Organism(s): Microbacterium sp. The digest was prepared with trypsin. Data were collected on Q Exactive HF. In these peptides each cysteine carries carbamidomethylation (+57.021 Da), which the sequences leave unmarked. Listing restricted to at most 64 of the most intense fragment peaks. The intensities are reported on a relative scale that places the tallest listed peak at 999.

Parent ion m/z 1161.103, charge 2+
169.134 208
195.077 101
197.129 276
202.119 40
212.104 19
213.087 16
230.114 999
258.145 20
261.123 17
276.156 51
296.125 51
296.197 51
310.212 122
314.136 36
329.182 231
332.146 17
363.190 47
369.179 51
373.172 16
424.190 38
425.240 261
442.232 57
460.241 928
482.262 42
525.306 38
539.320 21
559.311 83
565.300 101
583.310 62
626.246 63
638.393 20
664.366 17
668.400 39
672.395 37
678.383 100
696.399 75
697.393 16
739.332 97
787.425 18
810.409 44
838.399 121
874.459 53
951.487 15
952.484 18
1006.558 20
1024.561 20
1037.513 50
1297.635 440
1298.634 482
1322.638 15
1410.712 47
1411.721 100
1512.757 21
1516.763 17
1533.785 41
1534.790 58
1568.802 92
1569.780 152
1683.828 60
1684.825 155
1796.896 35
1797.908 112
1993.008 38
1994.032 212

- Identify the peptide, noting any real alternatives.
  {"TQVPVLDGTLPYYSDLVPSEK": 0.99}

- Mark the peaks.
  169.134 (VP-CO internal) | 197.129 (VP internal) | 202.119 (a2) | 212.104 (b2-H2O) | 213.087 (b2-NH3) | 230.114 (b2) | 258.145 (y2-H2O) | 261.123 (PY internal) | 276.156 (y2) | 296.125 (PSE-H2O internal) | 296.197 (VPV internal) | 310.212 (PVL internal) | 314.136 (PSE internal) | 329.182 (b3) | 363.190 (y3) | 424.190 (PYY internal) | 425.240 (PVLD internal) | 442.232 (y4-H2O) | 460.241 (y4) | 482.262 (PVLDG internal) | 525.306 (b5) | 559.311 (y5) | 583.310 (PVLDGT internal) | 626.246 (PYYSD internal) | 638.393 (b6) | 672.395 (y6) | 739.332 (PYYSDL internal) | 787.425 (y7) | 874.459 (y8) | 1006.558 (b10-H2O) | 1024.561 (b10) | 1037.513 (y9) | 1297.635 (y11) | 1298.634 (y11 M+1) | 1410.712 (y12) | 1516.763 (b14-H2O) | 1534.790 (b14) | 1568.802 (y14) | 1683.828 (y15) | 1796.896 (y16) | 1993.008 (y18)

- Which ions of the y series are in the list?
  y2, y3, y4, y5, y6, y7, y8, y9, y11, y12, y14, y15, y16 and y18.

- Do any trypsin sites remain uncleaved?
  None were missed.